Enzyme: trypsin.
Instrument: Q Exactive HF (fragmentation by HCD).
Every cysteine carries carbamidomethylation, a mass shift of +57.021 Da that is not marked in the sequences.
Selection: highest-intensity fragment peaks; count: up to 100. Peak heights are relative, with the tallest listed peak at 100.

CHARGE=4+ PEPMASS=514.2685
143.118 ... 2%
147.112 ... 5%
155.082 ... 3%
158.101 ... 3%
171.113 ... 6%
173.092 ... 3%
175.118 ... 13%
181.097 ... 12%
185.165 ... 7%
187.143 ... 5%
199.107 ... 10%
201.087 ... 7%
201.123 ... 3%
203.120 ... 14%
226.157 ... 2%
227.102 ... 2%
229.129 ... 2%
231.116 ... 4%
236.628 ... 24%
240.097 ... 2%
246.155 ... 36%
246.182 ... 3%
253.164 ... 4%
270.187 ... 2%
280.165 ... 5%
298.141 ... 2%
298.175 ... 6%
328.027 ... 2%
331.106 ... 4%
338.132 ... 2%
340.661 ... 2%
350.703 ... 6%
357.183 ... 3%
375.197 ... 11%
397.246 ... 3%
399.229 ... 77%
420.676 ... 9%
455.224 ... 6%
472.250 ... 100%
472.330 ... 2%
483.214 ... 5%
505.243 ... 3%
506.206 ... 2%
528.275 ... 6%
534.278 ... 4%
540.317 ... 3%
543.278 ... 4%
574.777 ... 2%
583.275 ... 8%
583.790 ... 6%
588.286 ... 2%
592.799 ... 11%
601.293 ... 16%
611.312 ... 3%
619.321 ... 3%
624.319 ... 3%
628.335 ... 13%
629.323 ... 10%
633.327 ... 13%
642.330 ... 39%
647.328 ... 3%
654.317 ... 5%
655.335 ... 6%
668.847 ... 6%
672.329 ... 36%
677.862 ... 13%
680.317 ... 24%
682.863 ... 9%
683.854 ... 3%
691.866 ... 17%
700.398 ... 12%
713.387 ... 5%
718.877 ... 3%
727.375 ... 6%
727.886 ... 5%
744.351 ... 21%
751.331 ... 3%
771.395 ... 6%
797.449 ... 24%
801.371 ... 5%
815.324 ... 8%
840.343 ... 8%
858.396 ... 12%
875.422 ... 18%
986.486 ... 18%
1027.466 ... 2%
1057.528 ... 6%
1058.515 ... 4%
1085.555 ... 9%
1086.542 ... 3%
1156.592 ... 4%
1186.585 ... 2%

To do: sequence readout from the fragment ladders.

Since the precursor at m/z 514.2685 has charge 4+, its neutral mass is 2053.045 Da.

y ladder as read from the C-terminus, with water plus a proton (19.018) as the base:
y1 175.118: +156.100 = R
y2 246.155: +71.037 = A
y3 375.197: +129.042 = E
y4 472.250: +97.053 = P
y5 601.293: +129.043 = E
y6 672.329: +71.036 = A
y7 771.395: +99.066 = V
From: last y ion; to: whole peptide (MH+); difference: 1282.66 = an unresolved gap

Starting from a proton (1.007), the b series reads from the N-terminus:
b ion 528.275: +527.268 = an unresolved gap
b ion 629.323: +101.048 = T
b ion 744.351: +115.028 = D
b ion 801.371: +57.020 = G
b ion 858.396: +57.025 = G
b ion 986.486: +128.090 = K

The complement of y 771.395 lies 297.18 from b 986.486: an unresolved gap

So far the sequence reads [527.268]TDGGK[297.18]VAEPEAR, with masses in place of the unread parts.

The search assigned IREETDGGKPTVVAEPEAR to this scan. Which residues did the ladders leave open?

IREE accounts for the 527.268 gap (calc. 527.270).
PTV accounts for the 297.18 gap (calc. 297.169).
The peptide's calculated mass is 2053.044 Da.

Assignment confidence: 0.99
Peaks accounted for: 175.118 (y1), 246.155 (y2), 375.197 (y3), 472.250 (y4), 236.628 (y4 2+), 601.293 (y5), 672.329 (y6), 771.395 (y7), 528.275 (b4), 629.323 (b5), 744.351 (b6), 801.371 (b7), 858.396 (b8), 986.486 (b9), 592.799 (b11 2+), 642.330 (b12 2+), 691.866 (b13 2+), 229.129 (y2-NH3), 357.183 (y3-H2O), 455.224 (y4-NH3), 654.317 (y6-H2O), 253.164 (b2-NH3), 611.312 (b5-H2O), 583.790 (b11-H2O 2+), 633.327 (b12-H2O 2+), 682.863 (b13-H2O 2+), 718.877 (b14-NH3 2+), 143.118 (internal VA-CO), 171.113 (internal VA), 173.092 (internal AE-CO), 181.097 (internal PT-H2O), 199.107 (internal PT), 201.087 (internal AE), 201.123 (internal TV), 227.102 (internal EP), 280.165 (internal PTV-H2O), 298.141 (internal AEP), 298.175 (internal PTV), 397.246 (internal PTVV)